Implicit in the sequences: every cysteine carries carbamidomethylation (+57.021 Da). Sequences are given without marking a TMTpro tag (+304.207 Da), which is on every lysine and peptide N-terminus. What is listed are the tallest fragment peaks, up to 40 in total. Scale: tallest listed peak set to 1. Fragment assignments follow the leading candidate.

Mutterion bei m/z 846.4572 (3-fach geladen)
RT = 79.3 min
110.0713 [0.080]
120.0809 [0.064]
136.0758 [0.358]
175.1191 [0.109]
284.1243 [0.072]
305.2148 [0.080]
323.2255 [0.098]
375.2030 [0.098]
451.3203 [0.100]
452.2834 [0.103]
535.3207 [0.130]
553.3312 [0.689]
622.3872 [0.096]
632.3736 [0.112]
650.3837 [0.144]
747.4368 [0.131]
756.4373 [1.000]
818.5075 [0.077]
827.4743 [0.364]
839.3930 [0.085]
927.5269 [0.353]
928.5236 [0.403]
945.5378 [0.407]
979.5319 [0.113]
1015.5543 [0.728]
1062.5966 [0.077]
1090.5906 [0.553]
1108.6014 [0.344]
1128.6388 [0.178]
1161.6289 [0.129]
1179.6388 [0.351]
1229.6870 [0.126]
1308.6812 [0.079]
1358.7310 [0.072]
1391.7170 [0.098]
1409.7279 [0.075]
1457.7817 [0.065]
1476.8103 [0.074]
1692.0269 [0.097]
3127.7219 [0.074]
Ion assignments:
- 120.0809: imm(F)
- 136.0758: imm(Y)
- 175.1191: y1
- 305.2148: whole tag
- 452.2834: b1
- 535.3207: b2-18
- 553.3312: b2
- 622.3872: a3
- 632.3736: b3-18
- 650.3837: b3
- 747.4368: b4
- 756.4373: y7
- 827.4743: y8
- 927.5269: b6-18
- 928.5236: y9
- 945.5378: b6
- 1015.5543: y10
- 1090.5906: b7-18
- 1108.6014: b7
- 1128.6388: y11
- 1161.6289: b8-18
- 1179.6388: b8
- 1229.6870: y12
- 1308.6812: b9
- 1358.7310: y13
- 1391.7170: b10-18
- 1409.7279: b10
What it could be: {"FTPPPTYAETLSTAPVASQVR": 0.99}
Modifications: only the fixed ones | Formula: C109[13C]7H182N26[15N]2O35 | Theoretical neutral mass: 2536.3498 Da | Error: -0.0 ppm | Intensity explained: 87% | Backbone bonds with an ion: 14 of 20 | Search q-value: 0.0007 | Protein: Synaptopodin (Synpo, Q9Z327) | Precursor neutral mass: 2536.350 Da | Specificity: one end was not made by the enzyme | Order taken from the database: P5-T6, P15-V20

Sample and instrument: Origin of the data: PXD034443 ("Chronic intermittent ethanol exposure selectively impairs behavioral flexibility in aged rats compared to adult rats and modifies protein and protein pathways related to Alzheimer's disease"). The material is from Rattus norvegicus. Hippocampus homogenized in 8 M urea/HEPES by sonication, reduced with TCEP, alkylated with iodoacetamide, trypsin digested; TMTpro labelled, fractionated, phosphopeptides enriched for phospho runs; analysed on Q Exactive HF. The sample: material: hippocampus; time: aged (70 weeks old at start); tmt mix: ethanol gavage and water gavage rats; fraction: 7. Peptides were produced with trypsin as the protease. The mass spectrometer used for acquisition was Q Exactive HF.